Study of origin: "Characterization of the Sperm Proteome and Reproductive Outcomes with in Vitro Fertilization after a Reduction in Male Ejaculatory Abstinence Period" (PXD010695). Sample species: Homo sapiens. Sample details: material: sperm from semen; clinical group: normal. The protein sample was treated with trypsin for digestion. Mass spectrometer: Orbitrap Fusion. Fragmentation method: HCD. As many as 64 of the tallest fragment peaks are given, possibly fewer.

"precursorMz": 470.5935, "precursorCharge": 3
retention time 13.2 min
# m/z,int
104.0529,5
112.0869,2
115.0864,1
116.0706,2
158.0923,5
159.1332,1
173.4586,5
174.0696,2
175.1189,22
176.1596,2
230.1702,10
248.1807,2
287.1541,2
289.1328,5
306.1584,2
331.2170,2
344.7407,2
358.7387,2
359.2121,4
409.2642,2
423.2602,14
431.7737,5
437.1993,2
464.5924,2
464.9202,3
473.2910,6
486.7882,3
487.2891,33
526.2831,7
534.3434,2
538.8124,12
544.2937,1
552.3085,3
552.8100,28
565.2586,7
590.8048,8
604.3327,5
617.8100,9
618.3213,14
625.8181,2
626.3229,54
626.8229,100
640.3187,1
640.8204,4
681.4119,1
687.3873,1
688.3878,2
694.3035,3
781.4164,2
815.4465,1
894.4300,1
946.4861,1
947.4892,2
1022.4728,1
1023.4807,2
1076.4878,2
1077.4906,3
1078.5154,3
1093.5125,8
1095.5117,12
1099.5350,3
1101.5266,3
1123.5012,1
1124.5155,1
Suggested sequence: [TMT6plex]-EK[TMT6plex]EQMMR
Probability correct: 0.99
Formula: C53[13C]8H106N14[15N]2O17S2; Monoisotopic mass: 1408.7572 Da; Share of listed intensity explained: 35%; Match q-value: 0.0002; From protein: Ezrin (EZR, P15311); Protein positions: 336-342; Order not fixed by the main ion series: none
Interpreted peaks: 175.12 (y(1)), 306.16 (y(2)), 437.20 (y(3)), 565.26 (y(4)), 694.30 (y(5)), 526.28 (y(6)^2), 359.21 (b(1)), 358.74 (b(2)^2), 423.26 (b(3)^2), 487.29 (b(4)^2), 552.81 (b(5)^2), 158.09 (y(1)-17), 289.13 (y(2)-17), 544.29 (b(5)-17^2), 331.22 (a(1)), 464.59 (parent-18^3), 464.92 (parent-17^3), 104.05 (imm. M), 112.09 (imm. R-17), 230.17 (whole tag)